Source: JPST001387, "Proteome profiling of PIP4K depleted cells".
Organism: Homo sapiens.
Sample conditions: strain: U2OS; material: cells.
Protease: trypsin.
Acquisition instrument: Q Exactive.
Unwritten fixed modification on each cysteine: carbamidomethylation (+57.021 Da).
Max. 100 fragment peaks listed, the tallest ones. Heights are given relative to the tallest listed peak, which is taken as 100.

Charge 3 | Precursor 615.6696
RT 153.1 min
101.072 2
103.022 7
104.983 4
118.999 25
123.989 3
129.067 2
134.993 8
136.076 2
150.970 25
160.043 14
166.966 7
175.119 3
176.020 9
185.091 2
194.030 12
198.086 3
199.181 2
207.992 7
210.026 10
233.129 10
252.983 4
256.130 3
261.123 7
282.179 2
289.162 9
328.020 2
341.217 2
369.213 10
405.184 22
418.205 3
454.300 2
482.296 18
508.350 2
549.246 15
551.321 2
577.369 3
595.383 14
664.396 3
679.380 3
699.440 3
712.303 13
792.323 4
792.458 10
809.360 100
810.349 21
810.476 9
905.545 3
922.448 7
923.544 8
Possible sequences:
- SPALLLSQLLPYMENR | confident, 99%
Modified residues: none; Monoisotopic mass: 1843.9866 Da; Explained intensity: 62%; Protein match: Dehydrogenase/reductase SDR family member 2, mitochondrial (DHRS2, Q13268); Protein's organism: Homo sapiens; Observed mass: 1843.987 Da
Matched peaks: immonium Q (101.072); immonium Y (136.076); y1 (175.119); b2 (185.091); PY-CO internal (233.129); b3 (256.130); PY internal (261.123); PAL internal (282.179); y2 (289.162); a4 (341.217); b4 (369.213); y6 2+ (405.184); y3 (418.205); a5 (454.300); b5 (482.296); PALLL internal (508.350); y4 (549.246); b6-H2O (577.369); b6 (595.383); b7-H2O (664.396); y5 (712.303); y6-NH3 (792.323); b8-H2O (792.458); y6 (809.360); b8 (810.476); b9-H2O (905.545); y7 (922.448); b9 (923.544)